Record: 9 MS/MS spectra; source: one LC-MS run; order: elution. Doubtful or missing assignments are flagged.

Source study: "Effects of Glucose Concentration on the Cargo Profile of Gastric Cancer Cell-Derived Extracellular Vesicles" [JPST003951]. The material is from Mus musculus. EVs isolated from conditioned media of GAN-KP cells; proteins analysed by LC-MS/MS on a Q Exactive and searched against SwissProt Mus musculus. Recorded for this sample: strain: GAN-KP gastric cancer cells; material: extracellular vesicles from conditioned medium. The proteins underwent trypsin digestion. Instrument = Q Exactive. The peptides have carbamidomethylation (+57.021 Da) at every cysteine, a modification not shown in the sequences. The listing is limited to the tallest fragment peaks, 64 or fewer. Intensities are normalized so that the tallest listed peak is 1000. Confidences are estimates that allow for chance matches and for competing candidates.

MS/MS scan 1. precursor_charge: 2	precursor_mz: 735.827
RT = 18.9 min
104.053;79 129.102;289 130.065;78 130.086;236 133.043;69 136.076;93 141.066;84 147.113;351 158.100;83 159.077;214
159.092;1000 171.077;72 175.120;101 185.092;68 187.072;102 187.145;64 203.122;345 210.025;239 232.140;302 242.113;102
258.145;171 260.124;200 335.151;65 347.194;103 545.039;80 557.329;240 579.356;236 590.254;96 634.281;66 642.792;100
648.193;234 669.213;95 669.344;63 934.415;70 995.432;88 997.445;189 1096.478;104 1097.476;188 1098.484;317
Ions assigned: none
Leading candidate: not identified
Precursor neutral mass: 1469.639 Da

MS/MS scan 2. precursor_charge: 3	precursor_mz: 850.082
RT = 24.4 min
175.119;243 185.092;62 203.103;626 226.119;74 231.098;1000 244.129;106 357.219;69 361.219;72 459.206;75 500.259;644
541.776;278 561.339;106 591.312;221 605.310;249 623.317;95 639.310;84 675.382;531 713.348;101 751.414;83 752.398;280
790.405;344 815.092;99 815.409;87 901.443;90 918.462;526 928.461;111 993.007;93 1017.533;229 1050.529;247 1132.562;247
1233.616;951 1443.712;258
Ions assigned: none
Leading candidate: unassigned
Precursor neutral mass: 2547.224 Da

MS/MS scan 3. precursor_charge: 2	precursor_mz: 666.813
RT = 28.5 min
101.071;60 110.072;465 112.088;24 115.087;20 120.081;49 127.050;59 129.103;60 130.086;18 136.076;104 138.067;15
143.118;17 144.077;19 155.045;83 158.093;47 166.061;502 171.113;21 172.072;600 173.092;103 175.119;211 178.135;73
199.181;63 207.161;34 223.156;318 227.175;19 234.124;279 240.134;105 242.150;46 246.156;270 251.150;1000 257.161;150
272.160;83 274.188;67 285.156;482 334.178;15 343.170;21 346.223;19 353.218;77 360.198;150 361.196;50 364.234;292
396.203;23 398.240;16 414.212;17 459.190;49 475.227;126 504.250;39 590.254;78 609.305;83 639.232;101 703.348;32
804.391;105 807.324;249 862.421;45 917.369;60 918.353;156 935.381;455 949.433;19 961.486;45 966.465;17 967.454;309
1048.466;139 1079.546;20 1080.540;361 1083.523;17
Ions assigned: 175.119: y1 | 246.156: y2 | 967.454: y8 | 251.150: b2 | 158.093: y1-NH3 | 949.433: y8-H2O | 475.227: y8-H2O^2+ | 223.156: a2 | 361.196: internal RGF | 110.072: imm(H) | 112.088: imm(R-NH3) | 120.081: imm(F)
Leading candidate: HLDRGFNSCAR (less likely, 30%)
Precursor neutral mass: 1331.611 Da

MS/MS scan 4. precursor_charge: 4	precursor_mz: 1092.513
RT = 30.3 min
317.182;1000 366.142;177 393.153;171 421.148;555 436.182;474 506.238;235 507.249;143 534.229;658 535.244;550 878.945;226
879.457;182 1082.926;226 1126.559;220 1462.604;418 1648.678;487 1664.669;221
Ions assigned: none
Leading candidate: not identified
Precursor neutral mass: 4366.023 Da

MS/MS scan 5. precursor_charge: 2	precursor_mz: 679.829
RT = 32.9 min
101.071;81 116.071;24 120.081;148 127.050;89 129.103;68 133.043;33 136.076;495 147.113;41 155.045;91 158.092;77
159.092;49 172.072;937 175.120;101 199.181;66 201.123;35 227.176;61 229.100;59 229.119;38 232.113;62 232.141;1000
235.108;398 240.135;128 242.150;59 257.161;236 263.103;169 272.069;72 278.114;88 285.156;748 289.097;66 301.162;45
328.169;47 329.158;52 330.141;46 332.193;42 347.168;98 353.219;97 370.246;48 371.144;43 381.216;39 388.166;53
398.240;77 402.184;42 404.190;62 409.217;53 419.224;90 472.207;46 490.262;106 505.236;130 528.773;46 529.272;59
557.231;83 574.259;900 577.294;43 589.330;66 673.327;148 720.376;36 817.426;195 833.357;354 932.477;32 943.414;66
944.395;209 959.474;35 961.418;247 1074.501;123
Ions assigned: none
Leading candidate: unassigned
Precursor neutral mass: 1357.643 Da

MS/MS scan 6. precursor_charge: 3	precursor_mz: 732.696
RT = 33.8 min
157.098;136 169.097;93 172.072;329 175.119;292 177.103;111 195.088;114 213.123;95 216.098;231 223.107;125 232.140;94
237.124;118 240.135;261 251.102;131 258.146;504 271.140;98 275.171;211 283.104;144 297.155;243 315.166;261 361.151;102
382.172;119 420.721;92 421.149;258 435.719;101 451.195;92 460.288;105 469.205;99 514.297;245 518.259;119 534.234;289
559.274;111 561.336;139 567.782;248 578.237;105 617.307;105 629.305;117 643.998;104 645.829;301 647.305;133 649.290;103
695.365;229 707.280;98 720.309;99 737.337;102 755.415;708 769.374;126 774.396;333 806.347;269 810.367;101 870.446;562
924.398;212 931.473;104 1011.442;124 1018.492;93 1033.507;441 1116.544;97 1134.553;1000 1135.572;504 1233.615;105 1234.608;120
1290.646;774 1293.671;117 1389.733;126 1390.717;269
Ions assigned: none
Leading candidate: no reliable match
Precursor neutral mass: 2195.066 Da

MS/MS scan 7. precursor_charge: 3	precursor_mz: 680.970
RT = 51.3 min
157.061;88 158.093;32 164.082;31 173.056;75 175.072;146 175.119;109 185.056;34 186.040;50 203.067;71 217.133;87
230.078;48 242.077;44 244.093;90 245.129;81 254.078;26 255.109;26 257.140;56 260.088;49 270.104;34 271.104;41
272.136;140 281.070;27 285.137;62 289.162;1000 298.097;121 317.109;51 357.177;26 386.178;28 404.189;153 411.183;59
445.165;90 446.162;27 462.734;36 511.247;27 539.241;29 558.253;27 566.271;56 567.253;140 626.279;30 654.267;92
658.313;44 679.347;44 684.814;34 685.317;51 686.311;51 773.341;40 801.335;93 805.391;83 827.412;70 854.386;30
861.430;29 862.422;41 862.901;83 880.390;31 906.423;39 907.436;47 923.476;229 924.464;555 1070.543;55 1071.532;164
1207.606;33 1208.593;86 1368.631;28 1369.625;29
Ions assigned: 175.119: y1 | 289.162: y2 | 404.189: y3 | 1208.593: y10 | 1368.631: y11 | 684.814: y11^2+ | 158.093: y1-NH3 | 272.136: y2-NH3 | 386.178: y3-H2O | 445.165: internal DNQS | 685.317: y11^2+ isotope | 1369.625: y11 isotope
Leading candidate: EDNQSVCSQESLFLDNR (more likely than not, 80%)
Precursor neutral mass: 2039.888 Da

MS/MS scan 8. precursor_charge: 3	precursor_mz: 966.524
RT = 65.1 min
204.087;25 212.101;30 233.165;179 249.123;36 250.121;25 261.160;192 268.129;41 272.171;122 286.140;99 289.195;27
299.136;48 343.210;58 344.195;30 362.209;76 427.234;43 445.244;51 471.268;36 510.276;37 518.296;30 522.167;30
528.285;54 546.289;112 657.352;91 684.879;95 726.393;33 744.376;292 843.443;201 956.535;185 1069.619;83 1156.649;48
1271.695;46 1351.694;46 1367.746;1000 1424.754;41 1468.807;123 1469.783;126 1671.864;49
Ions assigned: none
Leading candidate: no peptide assigned
Precursor neutral mass: 2896.550 Da

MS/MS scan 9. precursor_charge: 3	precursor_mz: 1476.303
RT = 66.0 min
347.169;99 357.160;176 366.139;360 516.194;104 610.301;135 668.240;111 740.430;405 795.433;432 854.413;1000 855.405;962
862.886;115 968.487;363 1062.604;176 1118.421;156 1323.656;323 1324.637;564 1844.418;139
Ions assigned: none
Leading candidate: unknown
Precursor neutral mass: 4425.887 Da